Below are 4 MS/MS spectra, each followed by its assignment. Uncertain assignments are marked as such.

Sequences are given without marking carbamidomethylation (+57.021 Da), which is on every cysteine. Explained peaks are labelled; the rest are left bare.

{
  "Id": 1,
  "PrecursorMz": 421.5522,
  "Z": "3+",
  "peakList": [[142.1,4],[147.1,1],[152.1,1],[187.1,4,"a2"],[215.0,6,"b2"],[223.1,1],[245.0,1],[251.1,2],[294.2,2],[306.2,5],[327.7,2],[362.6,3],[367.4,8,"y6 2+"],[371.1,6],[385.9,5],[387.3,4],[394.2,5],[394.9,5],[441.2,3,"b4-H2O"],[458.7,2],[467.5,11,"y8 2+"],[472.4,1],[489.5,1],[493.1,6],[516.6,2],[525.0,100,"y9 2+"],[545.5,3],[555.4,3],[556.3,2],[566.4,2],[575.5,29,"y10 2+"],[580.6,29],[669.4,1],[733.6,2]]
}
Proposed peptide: LTDEAPM(ox)VSKR
Match confidence: very high, 99%
Formula: C52H91N15O19S | Protein's organism: Bacillus subtilis

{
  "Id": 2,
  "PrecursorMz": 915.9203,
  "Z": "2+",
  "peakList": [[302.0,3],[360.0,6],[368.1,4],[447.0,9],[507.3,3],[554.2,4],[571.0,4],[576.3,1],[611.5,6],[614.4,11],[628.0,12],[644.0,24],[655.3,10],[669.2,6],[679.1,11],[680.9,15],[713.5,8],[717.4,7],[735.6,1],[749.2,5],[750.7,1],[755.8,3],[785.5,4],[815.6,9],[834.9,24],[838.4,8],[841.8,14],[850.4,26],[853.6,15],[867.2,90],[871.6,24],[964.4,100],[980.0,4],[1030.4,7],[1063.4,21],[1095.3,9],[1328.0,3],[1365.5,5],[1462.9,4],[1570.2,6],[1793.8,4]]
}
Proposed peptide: no reliable match

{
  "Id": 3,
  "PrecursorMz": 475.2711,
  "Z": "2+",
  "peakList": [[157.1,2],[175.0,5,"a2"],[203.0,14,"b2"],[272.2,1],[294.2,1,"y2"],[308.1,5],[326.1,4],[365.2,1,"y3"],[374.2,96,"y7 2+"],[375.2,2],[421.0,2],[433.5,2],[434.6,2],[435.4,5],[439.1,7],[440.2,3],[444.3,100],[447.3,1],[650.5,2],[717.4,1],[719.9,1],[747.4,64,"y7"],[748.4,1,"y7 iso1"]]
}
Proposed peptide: TTPSVVAFK
Match confidence: moderate, 75%

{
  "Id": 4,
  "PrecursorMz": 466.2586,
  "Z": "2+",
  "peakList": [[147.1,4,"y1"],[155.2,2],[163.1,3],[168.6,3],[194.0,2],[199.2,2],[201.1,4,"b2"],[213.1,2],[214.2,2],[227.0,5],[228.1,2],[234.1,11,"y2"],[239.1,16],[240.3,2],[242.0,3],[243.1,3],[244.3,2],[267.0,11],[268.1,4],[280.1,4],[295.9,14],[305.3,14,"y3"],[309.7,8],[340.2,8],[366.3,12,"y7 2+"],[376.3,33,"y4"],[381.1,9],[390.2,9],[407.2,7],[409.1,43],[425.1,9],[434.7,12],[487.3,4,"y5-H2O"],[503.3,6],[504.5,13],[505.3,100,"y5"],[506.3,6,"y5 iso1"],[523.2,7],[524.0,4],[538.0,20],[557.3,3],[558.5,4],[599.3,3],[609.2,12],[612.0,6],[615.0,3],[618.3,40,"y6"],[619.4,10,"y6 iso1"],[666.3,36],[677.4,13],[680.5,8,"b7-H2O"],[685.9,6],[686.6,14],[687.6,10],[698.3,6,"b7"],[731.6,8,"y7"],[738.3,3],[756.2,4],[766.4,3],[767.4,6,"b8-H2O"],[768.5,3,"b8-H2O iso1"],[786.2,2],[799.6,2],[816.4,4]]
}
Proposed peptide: EAIIEAASK
Match confidence: very high, 99%
Formula: C40H70N10O15 | Protein's organism: Bacillus subtilis

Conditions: The sample analysed here came from Bacillus subtilis subsp. subtilis str. 168. The digest was prepared with trypsin. Recorded on Q Exactive Plus. Fragment tolerance: 0.5 m/z.